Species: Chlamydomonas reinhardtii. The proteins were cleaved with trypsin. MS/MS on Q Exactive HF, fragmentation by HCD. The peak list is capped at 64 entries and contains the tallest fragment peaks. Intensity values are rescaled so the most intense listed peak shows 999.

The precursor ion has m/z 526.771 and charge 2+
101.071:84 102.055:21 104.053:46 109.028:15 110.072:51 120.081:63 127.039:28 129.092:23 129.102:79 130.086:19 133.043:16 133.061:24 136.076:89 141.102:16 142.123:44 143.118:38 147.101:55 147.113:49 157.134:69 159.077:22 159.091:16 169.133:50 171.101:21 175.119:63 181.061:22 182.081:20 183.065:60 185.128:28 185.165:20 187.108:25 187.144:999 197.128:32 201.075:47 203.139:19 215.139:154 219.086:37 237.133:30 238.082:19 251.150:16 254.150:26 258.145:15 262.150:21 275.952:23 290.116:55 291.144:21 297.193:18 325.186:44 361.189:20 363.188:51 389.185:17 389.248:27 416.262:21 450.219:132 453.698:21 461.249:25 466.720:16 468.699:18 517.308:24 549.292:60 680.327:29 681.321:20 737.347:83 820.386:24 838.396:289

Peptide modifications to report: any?
No modifications to list.

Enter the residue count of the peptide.
It has 10 residues.

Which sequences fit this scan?
TITGMVSSEK
Confidence: very high

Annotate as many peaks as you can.
* 102.06 = E immonium
* 104.05 = M immonium
* 129.10 = y1-H2O
* 130.09 = y1-NH3
* 147.11 = y1
* 159.08 = TG internal
* 187.11 = VS internal
* 187.14 = a2
* 197.13 = b2-H2O
* 215.14 = b2
* 258.15 = y2-H2O
* 290.12 = TGM internal
* 363.19 = y3
* 389.19 = TGMV internal
* 450.22 = y4
* 549.29 = y5
* 680.33 = y6
* 737.35 = y7
* 820.39 = y8-H2O
* 838.40 = y8

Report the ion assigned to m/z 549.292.
The peak at m/z 549.292 is assigned to y5, which represents the last 5 residues (VSSEK), charge 1+.

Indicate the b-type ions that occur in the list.
b2.

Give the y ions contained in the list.
y1, y3, y4, y5, y6, y7 and y8.

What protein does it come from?
Dynein-1-alpha heavy chain, flagellar inner arm I1 complex (DHC1, Q9SMH3), residues 1740 to 1749 (shared; other genes: 1).